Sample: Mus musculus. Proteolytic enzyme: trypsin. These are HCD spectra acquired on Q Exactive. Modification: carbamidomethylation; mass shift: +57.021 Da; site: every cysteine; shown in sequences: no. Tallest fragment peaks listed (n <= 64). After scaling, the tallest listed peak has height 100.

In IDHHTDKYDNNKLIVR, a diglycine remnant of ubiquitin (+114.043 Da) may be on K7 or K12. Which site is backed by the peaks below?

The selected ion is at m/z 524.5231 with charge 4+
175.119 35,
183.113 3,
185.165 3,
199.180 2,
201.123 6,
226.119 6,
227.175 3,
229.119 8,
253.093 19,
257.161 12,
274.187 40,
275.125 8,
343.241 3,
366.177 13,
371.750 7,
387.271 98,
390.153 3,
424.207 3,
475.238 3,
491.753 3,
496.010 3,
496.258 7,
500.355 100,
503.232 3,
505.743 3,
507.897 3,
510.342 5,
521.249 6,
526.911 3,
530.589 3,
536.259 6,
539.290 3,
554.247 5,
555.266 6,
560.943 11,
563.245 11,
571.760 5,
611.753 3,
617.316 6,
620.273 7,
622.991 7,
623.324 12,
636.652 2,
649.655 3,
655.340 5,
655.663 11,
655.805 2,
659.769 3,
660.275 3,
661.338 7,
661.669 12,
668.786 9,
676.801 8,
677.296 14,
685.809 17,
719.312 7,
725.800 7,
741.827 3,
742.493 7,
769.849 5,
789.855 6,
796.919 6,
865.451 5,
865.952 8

Site = K12; peptide = IDHHTDKYDNNK(gg)LIVR. Supporting ion data: b7++ at 424.207 and b8++ at 505.743. Fit: K12, not K7.

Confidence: very strong, 99%
Peak assignments: 175.119 is y1, 274.187 is y2, 387.271 is y3, 500.355 is y4, 742.493 is y5, 371.750 is y5++, 796.919 is y12++, 865.451 is y13++, 622.991 is y14+++, 661.338 is y15+++, 229.119 is b2, 366.177 is b3, 503.232 is b4, 719.312 is b6, 424.207 is b7++, 505.743 is b8++, 620.273 is b10++, 677.296 is b11++, 257.161 is y2-NH3, 554.247 is b9-H2O++, 668.786 is b11-NH3++, 789.855 is b12-NH3++, 201.123 is a2, 475.238 is a4, 199.180 is int LI-CO, 227.175 is int LI, 253.093 is int DH, 275.125 is int HH, 390.153 is int DHH, 623.324 is y14+++ isotope, 661.669 is y15+++ isotope, 865.952 is y13++ isotope